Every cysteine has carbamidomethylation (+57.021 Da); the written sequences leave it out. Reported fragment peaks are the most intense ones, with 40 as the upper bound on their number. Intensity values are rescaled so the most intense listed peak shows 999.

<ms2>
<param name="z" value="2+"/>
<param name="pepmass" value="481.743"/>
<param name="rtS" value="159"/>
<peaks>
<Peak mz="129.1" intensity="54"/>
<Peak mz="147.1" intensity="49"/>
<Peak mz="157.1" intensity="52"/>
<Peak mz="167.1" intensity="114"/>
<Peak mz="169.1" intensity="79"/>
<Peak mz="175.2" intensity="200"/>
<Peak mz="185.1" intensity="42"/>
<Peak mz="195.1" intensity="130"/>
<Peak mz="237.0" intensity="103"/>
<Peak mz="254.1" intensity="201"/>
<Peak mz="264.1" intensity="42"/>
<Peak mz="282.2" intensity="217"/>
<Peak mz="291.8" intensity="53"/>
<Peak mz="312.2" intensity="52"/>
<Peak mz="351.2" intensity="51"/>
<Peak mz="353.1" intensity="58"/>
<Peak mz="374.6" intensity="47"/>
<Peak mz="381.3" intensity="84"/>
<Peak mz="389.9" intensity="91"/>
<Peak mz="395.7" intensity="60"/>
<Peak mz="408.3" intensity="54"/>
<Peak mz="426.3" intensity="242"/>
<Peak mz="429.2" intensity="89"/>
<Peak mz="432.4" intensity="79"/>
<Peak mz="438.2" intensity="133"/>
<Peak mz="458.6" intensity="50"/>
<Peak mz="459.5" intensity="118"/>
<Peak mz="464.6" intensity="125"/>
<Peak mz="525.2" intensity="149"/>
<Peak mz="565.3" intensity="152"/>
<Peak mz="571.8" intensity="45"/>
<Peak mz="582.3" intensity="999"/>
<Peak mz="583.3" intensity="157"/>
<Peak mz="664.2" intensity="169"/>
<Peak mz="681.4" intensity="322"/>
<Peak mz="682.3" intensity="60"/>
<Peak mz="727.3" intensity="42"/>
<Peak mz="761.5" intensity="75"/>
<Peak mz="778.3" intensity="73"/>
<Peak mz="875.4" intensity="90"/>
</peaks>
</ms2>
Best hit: SPPGTPNHR, 99%
Mods: none; Formula: C40H63N15O13; Share of listed intensity explained: 42%; Cleavages seen: 6 of 8; Precursor neutral mass: 961.471 Da
Peak identities: 167.1: b2-H2O, 175.2: y1, 185.1: b2, 254.1: a3, 264.1: b3-H2O, 282.2: b3, 312.2: y2, 389.9: y7^2, 408.3: y3-H2O, 426.3: y3, 429.2: y8-H2O^2, 438.2: y8^2, 681.4: y6, 682.3: y6 M+1, 761.5: y7-NH3, 778.3: y7, 875.4: y8

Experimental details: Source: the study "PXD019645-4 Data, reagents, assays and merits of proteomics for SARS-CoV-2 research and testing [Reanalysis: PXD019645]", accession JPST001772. The peptides come from proteins digested with trypsin. Acquisition was done on Orbitrap Fusion Lumos. Low-resolution MS/MS; allow 0.5 m/z on fragment masses.